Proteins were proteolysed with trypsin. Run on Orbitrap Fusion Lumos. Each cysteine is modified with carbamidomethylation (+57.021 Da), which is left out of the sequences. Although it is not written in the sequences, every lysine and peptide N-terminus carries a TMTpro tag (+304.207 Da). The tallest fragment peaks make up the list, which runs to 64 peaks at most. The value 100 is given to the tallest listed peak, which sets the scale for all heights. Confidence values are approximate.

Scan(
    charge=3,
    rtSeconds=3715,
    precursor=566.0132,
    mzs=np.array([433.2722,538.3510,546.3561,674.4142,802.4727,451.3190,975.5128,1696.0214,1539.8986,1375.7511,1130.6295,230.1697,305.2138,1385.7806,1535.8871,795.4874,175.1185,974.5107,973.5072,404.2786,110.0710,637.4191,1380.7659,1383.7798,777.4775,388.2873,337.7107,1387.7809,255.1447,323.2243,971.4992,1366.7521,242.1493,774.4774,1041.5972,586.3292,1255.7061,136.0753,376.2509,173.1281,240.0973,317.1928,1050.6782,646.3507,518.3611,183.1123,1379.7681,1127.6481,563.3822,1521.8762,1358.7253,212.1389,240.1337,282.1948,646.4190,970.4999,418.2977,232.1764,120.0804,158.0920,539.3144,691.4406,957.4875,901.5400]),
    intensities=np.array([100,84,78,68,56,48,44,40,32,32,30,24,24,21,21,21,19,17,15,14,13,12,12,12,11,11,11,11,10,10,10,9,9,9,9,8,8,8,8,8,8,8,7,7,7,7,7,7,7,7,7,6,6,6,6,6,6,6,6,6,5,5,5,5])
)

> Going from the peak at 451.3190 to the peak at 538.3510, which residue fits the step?
The match is serine (S): gap 87.0320, residue mass 87.0320.

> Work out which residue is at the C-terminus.
Lysine (K)

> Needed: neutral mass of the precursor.
1695.018 Da, found by subtracting 1.00728 from the m/z and multiplying the difference by 3.

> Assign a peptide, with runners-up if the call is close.
QLQQVGTVSK (confident)

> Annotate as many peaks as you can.
242.1493 -> int LQ, 305.2138 -> tag ion, 433.2722 -> b1, 451.3190 -> y1, 518.3611 -> a2, 538.3510 -> y2, 546.3561 -> b2, 637.4191 -> y3, 646.4190 -> a3, 674.4142 -> b3, 774.4774 -> a4, 777.4775 -> y5-H2O, 795.4874 -> y5, 802.4727 -> b4, 901.5400 -> b5, 1041.5972 -> b7-H2O, 1696.0214 -> precursor

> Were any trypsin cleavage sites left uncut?
No missed cleavages.